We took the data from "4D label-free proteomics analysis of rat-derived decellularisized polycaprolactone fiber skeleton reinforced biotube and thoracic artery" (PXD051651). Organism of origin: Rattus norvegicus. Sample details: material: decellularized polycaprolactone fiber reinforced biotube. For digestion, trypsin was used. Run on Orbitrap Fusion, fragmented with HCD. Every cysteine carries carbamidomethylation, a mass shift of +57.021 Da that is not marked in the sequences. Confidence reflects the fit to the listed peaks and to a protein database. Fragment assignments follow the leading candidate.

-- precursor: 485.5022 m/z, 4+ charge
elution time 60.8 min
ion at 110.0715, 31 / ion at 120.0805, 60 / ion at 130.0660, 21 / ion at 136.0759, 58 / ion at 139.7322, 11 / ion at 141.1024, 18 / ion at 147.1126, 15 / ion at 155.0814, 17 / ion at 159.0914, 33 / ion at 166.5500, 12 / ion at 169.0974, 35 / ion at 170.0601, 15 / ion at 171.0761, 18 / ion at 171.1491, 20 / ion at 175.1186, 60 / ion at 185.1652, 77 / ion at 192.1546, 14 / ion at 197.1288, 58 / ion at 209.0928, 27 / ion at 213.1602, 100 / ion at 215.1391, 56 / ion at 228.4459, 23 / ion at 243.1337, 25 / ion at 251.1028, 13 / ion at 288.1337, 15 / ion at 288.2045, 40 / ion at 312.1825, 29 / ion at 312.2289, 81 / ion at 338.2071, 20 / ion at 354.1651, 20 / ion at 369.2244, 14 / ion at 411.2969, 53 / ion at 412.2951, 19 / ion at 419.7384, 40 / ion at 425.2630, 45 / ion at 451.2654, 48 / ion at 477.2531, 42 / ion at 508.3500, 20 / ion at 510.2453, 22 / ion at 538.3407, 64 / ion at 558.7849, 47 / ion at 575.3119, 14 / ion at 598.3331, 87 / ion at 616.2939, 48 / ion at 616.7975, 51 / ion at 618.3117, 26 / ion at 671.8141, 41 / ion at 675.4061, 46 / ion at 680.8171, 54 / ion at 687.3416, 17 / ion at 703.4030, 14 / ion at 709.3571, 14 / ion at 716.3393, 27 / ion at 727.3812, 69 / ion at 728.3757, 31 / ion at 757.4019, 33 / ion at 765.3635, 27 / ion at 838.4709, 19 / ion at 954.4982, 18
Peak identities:
ion	m/z
y1	175.12
y3	425.26
y5	675.41
y5++	338.21
y6	838.47
y6++	419.74
y7++	477.25
y8++	558.78
y9++	616.29
y10++	680.82
y11++	716.34
y12+++	510.25
b2	213.16
b3	312.23
b4	411.30
b5	508.35
y10-H2O++	671.81
a2	185.17
PA-CO internal	141.10
PA internal	169.10
VP internal	197.13
imm(H)	110.07
imm(Y)	136.08
y9++ 13C	616.80
Interpretation: VLVVPAEDYDYHILHR
Confidence: good, 90%
PTMs: none; Elemental formula: C90H135N23O25; Precursor mass error: -10.4 ppm; Intensity explained: 53%; Protein match: Laminin subunit alpha 3 (Lama3, A0A1B0GWM3); Residues: 1203-1218; Organism: Rattus norvegicus; Observed mass: 1937.980 Da; Order taken from the database: V1-L2, H12-I13, L14-H15